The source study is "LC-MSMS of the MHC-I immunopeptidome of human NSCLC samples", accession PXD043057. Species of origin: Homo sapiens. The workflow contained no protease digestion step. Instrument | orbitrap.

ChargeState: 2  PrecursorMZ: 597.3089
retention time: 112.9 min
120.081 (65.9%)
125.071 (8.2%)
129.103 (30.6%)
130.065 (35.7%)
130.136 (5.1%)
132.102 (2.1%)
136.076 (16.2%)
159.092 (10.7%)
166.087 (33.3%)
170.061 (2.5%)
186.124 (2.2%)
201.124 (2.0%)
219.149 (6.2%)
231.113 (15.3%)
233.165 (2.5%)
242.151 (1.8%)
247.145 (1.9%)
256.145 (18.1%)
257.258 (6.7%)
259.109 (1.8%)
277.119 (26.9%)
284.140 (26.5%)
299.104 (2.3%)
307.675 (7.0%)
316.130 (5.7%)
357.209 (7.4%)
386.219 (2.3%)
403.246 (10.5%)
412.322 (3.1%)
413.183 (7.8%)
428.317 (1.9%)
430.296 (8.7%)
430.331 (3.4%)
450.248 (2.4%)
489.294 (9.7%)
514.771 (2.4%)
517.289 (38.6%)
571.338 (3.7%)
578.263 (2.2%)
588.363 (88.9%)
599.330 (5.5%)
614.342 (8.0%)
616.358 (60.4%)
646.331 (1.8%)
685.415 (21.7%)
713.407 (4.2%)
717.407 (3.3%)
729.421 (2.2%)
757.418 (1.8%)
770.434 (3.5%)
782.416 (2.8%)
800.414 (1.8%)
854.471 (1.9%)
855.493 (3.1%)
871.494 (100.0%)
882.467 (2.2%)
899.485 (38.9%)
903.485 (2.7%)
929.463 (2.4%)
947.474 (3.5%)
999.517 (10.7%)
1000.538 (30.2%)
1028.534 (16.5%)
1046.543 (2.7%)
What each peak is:
871.49 → a7
588.36 → a5
120.08 → imm(F)
616.36 → b5
899.49 → b7
517.29 → b4
166.09 → y1
1000.54 → a8
277.12 → y2-H2O
284.14 → int PW
685.42 → a6
256.15 → int PW-CO
1028.53 → b8
159.09 → imm(W)
403.25 → b3
489.29 → a4
413.18 → int PWE
357.21 → b6 2+
219.15 → a2
316.13 → int WE
599.33 → b5-NH3
713.41 → b6
947.47 → y7
1046.54 → y8
514.77 → b8 2+
450.25 → b7 2+
929.46 → y7-H2O
386.22 → b3-NH3
882.47 → b7-NH3
578.26 → y4
247.15 → b2
Candidate peptides:
#1 FVRNVPWEF (prob. 99%)
Modified residues: none; Formula: C59H80N14O13; Theoretical neutral mass: 1192.6029 Da; Share of listed intensity explained: 76%; Backbone bonds with an ion: 8 of 8; From protein: DNA excision repair protein ERCC-1 (ERCC1, P07992); Residues: 115-123; Species: Homo sapiens